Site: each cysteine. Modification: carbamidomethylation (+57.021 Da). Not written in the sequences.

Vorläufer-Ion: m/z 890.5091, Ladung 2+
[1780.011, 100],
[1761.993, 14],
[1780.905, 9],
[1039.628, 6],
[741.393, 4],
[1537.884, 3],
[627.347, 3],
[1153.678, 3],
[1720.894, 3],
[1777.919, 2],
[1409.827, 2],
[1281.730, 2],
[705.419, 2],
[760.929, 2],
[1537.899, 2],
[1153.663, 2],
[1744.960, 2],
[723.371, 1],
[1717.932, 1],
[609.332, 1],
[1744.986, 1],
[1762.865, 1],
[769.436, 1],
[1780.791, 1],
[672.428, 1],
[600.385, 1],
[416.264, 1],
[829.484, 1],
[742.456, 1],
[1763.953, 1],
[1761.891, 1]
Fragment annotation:
- y3, 416.264
- y5, 600.385
- y7, 742.456
- y8, 829.484
- y10, 1039.628
- y11, 1153.663
- y12, 1281.730
- y13, 1409.827
- y13++, 705.419
- y14, 1537.884
- y14++, 769.436
- b5, 627.347
- b6, 741.393
- y14-NH3++, 760.929
- b5-H2O, 609.332
- b6-H2O, 723.371
- parent, 1780.011
Proposed peptide: EIQKQNPISAAALLQR
Match probability: 99%
Mods: none | Monoisotopic mass: 1779.0003 Da | Intensity explained: 76% | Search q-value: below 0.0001 | Precursor neutral mass: 1779.004 Da | Stretches of unproven order: E1-I2, P7-I8, A12-L13, L14-R16

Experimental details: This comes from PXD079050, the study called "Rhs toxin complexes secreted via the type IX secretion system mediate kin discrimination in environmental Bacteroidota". Organism: Chryseobacterium nematophagum. Experimental condition: material: culture supernatant (secreted proteins); time: overnight culture; extract: TCA precipitation. The digesting enzyme was trypsin. The instrument was timsTOF HT.